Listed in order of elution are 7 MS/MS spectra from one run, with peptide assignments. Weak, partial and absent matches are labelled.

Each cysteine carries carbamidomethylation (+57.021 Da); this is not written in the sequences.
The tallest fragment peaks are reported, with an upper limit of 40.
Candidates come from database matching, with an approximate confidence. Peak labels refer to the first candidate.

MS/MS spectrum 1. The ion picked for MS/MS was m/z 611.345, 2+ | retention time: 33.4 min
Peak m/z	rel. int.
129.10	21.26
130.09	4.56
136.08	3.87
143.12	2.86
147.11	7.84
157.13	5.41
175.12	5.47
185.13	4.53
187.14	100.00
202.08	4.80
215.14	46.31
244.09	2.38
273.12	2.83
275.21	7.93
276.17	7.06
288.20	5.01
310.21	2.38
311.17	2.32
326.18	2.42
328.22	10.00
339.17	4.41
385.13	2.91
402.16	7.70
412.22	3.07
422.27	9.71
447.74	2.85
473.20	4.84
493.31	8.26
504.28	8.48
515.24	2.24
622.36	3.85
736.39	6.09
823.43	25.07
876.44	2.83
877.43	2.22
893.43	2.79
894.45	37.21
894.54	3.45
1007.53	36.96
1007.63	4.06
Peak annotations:
| m/z | ion |
|---|---|
| 129.10 | y1-H2O |
| 130.09 | y1-NH3 |
| 147.11 | y1 |
| 157.13 | LA-CO internal |
| 185.13 | LA internal |
| 187.14 | a2 |
| 202.08 | SN internal |
| 215.14 | b2 |
| 244.09 | NE internal |
| 273.12 | ASN internal |
| 275.21 | y2 |
| 276.17 | FK internal |
| 310.21 | b3-H2O |
| 328.22 | b3 |
| 402.16 | ASNE internal |
| 412.22 | y7^2 |
| 422.27 | y3 |
| 447.74 | y8^2 |
| 493.31 | y4 |
| 504.28 | y9^2 |
| 622.36 | y5 |
| 823.43 | y7 |
Sequence: TLLASNEAFKK - 99%
Modifications: none
Observed mass: 1220.675 Da

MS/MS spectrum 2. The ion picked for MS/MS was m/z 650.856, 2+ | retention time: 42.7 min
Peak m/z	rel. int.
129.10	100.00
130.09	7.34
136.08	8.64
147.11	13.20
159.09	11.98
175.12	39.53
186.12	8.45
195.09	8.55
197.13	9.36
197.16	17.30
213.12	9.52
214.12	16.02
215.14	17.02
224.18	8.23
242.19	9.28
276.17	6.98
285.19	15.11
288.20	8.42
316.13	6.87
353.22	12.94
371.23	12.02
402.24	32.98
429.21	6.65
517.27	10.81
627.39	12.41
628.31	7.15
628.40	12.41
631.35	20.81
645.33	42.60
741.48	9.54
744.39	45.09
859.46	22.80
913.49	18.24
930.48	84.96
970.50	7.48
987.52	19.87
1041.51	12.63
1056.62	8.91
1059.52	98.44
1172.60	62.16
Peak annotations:
| m/z | ion |
|---|---|
| 159.09 | imm(W) |
| 175.12 | y1 |
| 224.18 | b2-H2O |
| 242.19 | b2 |
| 288.20 | y2 |
| 316.13 | EW internal |
| 353.22 | b3-H2O |
| 371.23 | b3 |
| 402.24 | y3 |
| 429.21 | LEW internal |
| 517.27 | y4 |
| 628.31 | y5-NH3 |
| 645.33 | y5 |
| 744.39 | y6 |
| 930.48 | y7 |
| 1041.51 | y8-H2O |
| 1059.52 | y8 |
| 1172.60 | y9 |
Sequence: KLEWVQDNIR - 99%
Modifications: none
Observed mass: 1299.697 Da

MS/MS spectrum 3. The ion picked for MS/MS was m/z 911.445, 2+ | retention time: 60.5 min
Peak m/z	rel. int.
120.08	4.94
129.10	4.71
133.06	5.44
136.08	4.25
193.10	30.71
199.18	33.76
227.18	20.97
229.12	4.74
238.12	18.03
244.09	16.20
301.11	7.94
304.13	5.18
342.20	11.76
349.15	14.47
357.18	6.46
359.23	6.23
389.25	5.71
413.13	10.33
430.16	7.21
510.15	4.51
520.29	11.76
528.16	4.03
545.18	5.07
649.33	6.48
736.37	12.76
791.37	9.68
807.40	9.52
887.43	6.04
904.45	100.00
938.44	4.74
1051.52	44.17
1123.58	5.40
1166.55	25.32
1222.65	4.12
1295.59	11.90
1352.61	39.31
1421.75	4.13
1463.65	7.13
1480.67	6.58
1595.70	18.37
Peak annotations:
| m/z | ion |
|---|---|
| 120.08 | imm(F) |
| 199.18 | a2 |
| 227.18 | b2 |
| 229.12 | LD internal |
| 244.09 | DQ internal |
| 301.11 | DQG internal |
| 342.20 | b3 |
| 357.18 | LDQ internal |
| 389.25 | y3 |
| 430.16 | DQGE internal |
| 520.29 | y4 |
| 649.33 | y5 |
| 736.37 | y6 |
| 807.40 | y7 |
| 887.43 | y8-NH3 |
| 904.45 | y8 |
| 1051.52 | y9 |
| 1166.55 | y10 |
| 1295.59 | y11 |
| 1352.61 | y12 |
| 1463.65 | y13-NH3 |
| 1480.67 | y13 |
| 1595.70 | y14 |
Sequence: ILDQGEDFPASEMTRI - 99%
Modifications: none
Observed mass: 1820.875 Da

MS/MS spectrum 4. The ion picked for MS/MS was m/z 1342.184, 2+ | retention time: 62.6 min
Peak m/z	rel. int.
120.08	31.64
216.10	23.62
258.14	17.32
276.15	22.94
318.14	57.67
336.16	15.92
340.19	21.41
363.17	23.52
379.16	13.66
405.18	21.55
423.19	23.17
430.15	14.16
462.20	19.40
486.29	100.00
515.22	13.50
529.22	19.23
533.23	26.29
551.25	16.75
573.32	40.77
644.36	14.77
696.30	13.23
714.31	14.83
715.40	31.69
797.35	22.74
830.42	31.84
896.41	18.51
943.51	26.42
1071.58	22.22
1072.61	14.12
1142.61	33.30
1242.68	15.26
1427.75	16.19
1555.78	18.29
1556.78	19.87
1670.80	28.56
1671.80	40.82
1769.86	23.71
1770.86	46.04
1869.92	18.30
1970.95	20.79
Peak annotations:
| m/z | ion |
|---|---|
| 120.08 | imm(F) |
| 216.10 | SQ internal |
| 258.14 | y2-H2O |
| 276.15 | y2 |
| 318.14 | b3-H2O |
| 336.16 | b3 |
| 340.19 | PLE internal |
| 363.17 | FSQ internal |
| 379.16 | SQY internal |
| 405.18 | b4-H2O |
| 423.19 | b4 |
| 430.15 | DENA internal |
| 486.29 | y4 |
| 533.23 | b5-H2O |
| 551.25 | b5 |
| 573.32 | y5 |
| 644.36 | y6 |
| 696.30 | b6-H2O |
| 714.31 | b6 |
| 715.40 | y7 |
| 797.35 | b7-H2O |
| 830.42 | y8 |
| 896.41 | b8-H2O |
| 943.51 | y9 |
Sequence: STFSQYTVVDENAVAKIDAASPLEK - 90%
Modifications: none
Observed mass: 2682.353 Da

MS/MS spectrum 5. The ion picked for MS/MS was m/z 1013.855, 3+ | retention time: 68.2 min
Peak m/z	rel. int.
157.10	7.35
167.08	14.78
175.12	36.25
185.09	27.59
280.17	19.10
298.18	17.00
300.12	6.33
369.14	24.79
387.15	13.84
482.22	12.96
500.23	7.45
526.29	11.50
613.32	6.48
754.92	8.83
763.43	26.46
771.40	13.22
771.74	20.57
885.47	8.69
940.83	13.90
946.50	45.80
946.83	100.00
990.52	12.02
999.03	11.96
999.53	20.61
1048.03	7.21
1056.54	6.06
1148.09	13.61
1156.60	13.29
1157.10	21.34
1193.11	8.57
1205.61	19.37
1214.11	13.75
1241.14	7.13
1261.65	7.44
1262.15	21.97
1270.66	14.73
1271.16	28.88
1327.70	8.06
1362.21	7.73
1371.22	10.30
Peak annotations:
| m/z | ion |
|---|---|
| 157.10 | PS-CO internal |
| 167.08 | PS-H2O internal |
| 175.12 | y1 |
| 185.09 | PS internal |
| 280.17 | PSI-H2O internal |
| 298.18 | PSI internal |
| 300.12 | b3 |
| 369.14 | b4-H2O |
| 387.15 | b4 |
| 482.22 | b5-H2O |
| 500.23 | b5 |
| 526.29 | PSILD internal |
| 613.32 | b6 |
| 754.92 | y12-NH3^2 |
| 763.43 | y12^2 |
| 885.47 | y14^2 |
| 946.50 | y24^3 |
| 946.83 | y24^3 M+1 |
| 990.52 | y16-NH3^2 |
| 999.03 | y16^2 |
| 999.53 | y16^2 M+1 |
| 1048.03 | y17-NH3^2 |
| 1056.54 | y17^2 |
| 1148.09 | y19-NH3^2 |
| 1156.60 | y19^2 |
| 1157.10 | y19^2 M+1 |
| 1205.61 | y20-NH3^2 |
| 1214.11 | y20^2 |
| 1261.65 | y21-H2O^2 |
| 1262.15 | y21-NH3^2 |
| 1270.66 | y21^2 |
| 1271.16 | y21^2 M+1 |
| 1362.21 | y23-NH3^2 |
Sequence: SDPSILDSLDLNEDEREVLINNINRR - 90%
Modifications: none
Observed mass: 3038.543 Da

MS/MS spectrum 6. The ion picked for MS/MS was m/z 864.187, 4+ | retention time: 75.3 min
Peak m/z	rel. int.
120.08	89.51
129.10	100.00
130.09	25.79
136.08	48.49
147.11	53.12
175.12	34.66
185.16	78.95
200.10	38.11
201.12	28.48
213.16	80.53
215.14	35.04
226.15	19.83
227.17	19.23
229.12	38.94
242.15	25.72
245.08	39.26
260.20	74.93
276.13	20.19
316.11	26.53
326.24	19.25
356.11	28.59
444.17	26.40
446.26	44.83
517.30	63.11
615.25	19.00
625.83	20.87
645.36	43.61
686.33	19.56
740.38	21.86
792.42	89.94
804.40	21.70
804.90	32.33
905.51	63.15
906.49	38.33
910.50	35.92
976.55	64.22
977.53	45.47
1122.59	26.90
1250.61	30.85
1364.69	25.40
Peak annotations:
| m/z | ion |
|---|---|
| 120.08 | imm(F) |
| 129.10 | y1-H2O |
| 130.09 | y1-NH3 |
| 147.11 | y1 |
| 185.16 | a2 |
| 200.10 | QA internal |
| 201.12 | ID-CO internal |
| 213.16 | b2 |
| 227.17 | LL internal |
| 229.12 | ID internal |
| 242.15 | LQ internal |
| 245.08 | DE internal |
| 260.20 | y2 |
| 276.13 | FQ internal |
| 316.11 | DEA internal |
| 326.24 | b3 |
| 444.17 | DEAQ internal |
| 446.26 | y4 |
| 517.30 | y5 |
| 625.83 | b12^2 |
| 645.36 | y6 |
| 792.42 | y7 |
| 804.40 | b15^2 |
| 804.90 | b15^2 M+1 |
| 905.51 | y8 |
| 976.55 | y9 |
| 1122.59 | b10 |
Sequence: VLLQANRDPDAGIDEAQVEQDAQALFQAGELK isolated at M+1 - 40%; alternatively VLLQANRDPDAGIDEAQVEQ[Deamidated]DAQALFQAGELK - 20%; alternatively VLLQANRDPDAGIDEAQ[Deamidated]VEQDAQALFQAGELK - 15%; alternatively VLLQANRDPDAGIDEAQVEQDAQ[Deamidated]ALFQAGELK - 10%
Observed mass: 3452.719 Da (M+1 peak)

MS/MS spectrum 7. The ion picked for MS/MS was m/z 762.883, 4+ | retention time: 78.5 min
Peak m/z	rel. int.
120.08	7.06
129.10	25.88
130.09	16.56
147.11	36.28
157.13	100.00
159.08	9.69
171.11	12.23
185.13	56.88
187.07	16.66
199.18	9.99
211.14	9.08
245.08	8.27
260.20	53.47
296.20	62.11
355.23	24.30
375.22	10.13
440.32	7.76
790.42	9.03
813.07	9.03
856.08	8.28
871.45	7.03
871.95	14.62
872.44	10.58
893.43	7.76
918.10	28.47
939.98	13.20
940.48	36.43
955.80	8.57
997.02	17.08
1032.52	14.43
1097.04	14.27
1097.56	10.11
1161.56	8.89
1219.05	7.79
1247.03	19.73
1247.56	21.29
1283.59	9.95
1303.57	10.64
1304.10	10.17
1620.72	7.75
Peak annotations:
| m/z | ion |
|---|---|
| 120.08 | imm(F) |
| 129.10 | y1-H2O |
| 130.09 | y1-NH3 |
| 147.11 | y1 |
| 157.13 | a2 |
| 159.08 | GE-CO internal |
| 171.11 | LG internal |
| 185.13 | b2 |
| 187.07 | GE internal |
| 245.08 | ED internal |
| 260.20 | y2 |
| 355.23 | b4 |
| 375.22 | y3 |
| 871.45 | y14^2 |
| 871.95 | y14^2 M+1 |
| 939.98 | y15^2 |
Sequence: ALLGEEDEEALHYLTRVEVTEFEDIK - 90%
Modifications: none
Observed mass: 3047.503 Da

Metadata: The material is from Homo sapiens. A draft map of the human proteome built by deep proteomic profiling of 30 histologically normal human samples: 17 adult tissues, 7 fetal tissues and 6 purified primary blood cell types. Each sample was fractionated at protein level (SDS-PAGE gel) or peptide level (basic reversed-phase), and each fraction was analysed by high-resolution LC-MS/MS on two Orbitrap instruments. Fragmentation mode: HCD.